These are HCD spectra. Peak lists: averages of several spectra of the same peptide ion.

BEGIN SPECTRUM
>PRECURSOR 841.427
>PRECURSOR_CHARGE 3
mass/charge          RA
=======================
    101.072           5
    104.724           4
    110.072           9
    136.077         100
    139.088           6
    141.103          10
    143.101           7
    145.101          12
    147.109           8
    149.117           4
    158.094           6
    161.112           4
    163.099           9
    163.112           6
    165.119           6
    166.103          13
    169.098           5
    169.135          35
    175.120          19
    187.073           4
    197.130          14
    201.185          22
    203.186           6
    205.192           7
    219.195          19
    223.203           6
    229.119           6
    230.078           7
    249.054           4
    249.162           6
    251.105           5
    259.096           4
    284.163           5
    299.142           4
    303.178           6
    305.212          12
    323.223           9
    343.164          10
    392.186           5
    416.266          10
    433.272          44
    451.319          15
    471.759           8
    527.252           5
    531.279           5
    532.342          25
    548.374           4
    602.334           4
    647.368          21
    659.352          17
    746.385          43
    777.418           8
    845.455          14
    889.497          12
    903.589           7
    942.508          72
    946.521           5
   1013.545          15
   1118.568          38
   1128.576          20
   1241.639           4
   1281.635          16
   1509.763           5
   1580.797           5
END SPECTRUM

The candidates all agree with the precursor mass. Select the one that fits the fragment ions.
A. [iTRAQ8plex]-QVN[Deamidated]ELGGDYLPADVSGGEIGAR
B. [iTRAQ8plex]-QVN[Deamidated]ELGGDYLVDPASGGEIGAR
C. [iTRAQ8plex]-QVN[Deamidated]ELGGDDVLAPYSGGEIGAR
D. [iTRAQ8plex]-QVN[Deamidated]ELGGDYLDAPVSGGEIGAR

D, [iTRAQ8plex]-QVN[Deamidated]ELGGDYLDAPVSGGEIGAR.

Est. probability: 0.99
Explained peaks:
| m/z | ion |
|---|---|
| 101.07 | imm Q |
| 136.08 | imm Y |
| 141.10 | internal AP-28 |
| 158.09 | y_1-17 |
| 169.10 | internal AP |
| 169.14 | internal PV-28 |
| 175.12 | y_1 |
| 187.07 | internal DA |
| 197.13 | internal PV |
| 229.12 | internal LD |
| 230.08 | internal GGD |
| 284.16 | internal PVS |
| 303.18 | y_3 |
| 305.21 | intact tag |
| 343.16 | internal LGGD |
| 392.19 | internal DYL |
| 416.27 | y_4 |
| 433.27 | b_1 |
| 471.76 | y_10^2 |
| 527.25 | internal PVSGGE |
| 532.34 | b_2 |
| 602.33 | y_6 |
| 647.37 | b_3 |
| 659.35 | y_7 |
| 746.39 | y_8 |
| 845.46 | y_9 |
| 889.50 | b_5 |
| 942.51 | y_10 |
| 946.52 | b_6 |
| 1013.55 | y_11 |
| 1118.57 | b_8 |
| 1128.58 | y_12 |
| 1241.64 | y_13 |
| 1281.64 | b_9 |
| 1509.76 | b_11 |
| 1580.80 | b_12 |